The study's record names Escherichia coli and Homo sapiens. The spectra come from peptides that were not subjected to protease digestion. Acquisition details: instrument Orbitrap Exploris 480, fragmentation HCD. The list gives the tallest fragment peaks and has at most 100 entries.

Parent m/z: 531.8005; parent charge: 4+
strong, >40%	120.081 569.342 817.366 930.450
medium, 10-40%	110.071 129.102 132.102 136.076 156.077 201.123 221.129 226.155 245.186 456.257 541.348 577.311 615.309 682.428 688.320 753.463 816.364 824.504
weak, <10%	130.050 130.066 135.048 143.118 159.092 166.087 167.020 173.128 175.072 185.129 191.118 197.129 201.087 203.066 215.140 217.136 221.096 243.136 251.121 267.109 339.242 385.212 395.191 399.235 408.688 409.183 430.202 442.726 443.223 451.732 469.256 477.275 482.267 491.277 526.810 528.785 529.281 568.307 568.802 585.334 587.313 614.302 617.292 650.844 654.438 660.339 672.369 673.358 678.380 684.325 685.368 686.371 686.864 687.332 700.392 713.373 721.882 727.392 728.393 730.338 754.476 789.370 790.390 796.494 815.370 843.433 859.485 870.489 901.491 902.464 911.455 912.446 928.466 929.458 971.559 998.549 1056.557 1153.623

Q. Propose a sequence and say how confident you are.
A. RIEGLLAAFPKLMNTGKQH
Certainty: secure

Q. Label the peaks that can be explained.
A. b5 569.342 | F immonium 120.081 | y10++ 577.311 | b6 682.428 | y1 156.077 | b4 456.257 | b8 824.504 | b7 753.463 | a5 541.348 | H immonium 110.071 | y12++ 686.371 | y13++ 721.882 | y11++ 650.844 | y8 928.466 | y7 815.370 | y10 1153.623 | y4 469.256 | b3-H2O++ 191.118 | y9++ 528.785 | y2-NH3 267.109 | b9 971.559 | int(PKL) 339.242 | y10-NH3++ 568.802 | y10+++ 385.212 | int(PKLMNT) 685.368 | y10-H2O++ 568.307 | b3 399.235 | b9-H2O++ 477.275 | y9 1056.557 | y8-NH3 911.455 | y13-NH3++ 713.373

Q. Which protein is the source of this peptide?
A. Coatomer subunit delta (ARCN1, P48444, Homo sapiens), residues 28 to 46.

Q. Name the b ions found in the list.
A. b3, b4, b5, b6, b7, b8 and b9.

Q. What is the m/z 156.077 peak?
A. The m/z 156.077 peak is y1, meaning the last residue (H), charge 1+.

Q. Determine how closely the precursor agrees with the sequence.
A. The m/z calculates to 531.7991, so the error is +2.6 ppm.